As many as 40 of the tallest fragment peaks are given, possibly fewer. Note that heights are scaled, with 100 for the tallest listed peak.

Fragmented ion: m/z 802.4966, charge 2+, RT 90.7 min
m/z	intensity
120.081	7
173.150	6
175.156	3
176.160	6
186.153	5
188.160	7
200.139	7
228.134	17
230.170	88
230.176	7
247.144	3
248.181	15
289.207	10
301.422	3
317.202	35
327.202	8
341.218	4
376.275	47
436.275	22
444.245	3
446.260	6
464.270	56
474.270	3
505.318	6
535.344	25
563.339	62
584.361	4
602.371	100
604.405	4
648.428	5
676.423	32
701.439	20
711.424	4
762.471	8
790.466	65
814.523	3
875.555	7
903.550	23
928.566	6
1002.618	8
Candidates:
1. (+229.16)-SFVINIVPEK(+229.16) - 99%
Modifications: a TMT 6/10/11-plex tag on the N-terminus and a TMT 6/10/11-plex tag on K10 | Protein match: Intermembrane lipid transfer protein VPS13A (Vps13a, Q5H8C4) | Protein positions: 2069-2078 | Neutral mass: 1602.979 Da | Residues the ladder does not order: none
Fragment ions: 120.081 [imm. F], 200.139 [internal IN-CO], 228.134 [internal IN], 230.170 [tag ion], 247.144 [internal FV], 289.207 [a1+], 317.202 [b1+], 327.202 [internal VIN], 341.218 [internal INI], 376.275 [y1+], 436.275 [a2+], 446.260 [b2-H2O+], 464.270 [b2+], 474.270 [internal FVIN], 505.318 [y2+], 535.344 [a3+], 563.339 [b3+], 584.361 [y3-H2O+], 602.371 [y3+], 648.428 [a4+], 676.423 [b4+], 701.439 [y4+], 762.471 [a5+], 790.466 [b5+], 814.523 [y5+], 875.555 [a6+], 903.550 [b6+], 928.566 [y6+], 1002.618 [b7+]

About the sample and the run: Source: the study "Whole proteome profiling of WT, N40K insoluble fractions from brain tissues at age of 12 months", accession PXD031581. The analysed material came from Mus musculus. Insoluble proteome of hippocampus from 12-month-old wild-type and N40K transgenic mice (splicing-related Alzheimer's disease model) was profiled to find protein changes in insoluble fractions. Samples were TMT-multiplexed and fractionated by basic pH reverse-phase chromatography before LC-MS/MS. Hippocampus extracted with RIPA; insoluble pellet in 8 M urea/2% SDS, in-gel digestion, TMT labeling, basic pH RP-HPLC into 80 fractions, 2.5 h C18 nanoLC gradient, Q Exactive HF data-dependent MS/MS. Sample details: run type: fraction series; material: hippocampus; time: 12 months of age; extract: RIPA-insoluble fraction (8 M urea, 2% SDS); tmt mix: wild type and N40K transgenic; fraction: 30. The protease here was trypsin. Instrument used: Q Exactive HF. Fragmentation used: HCD.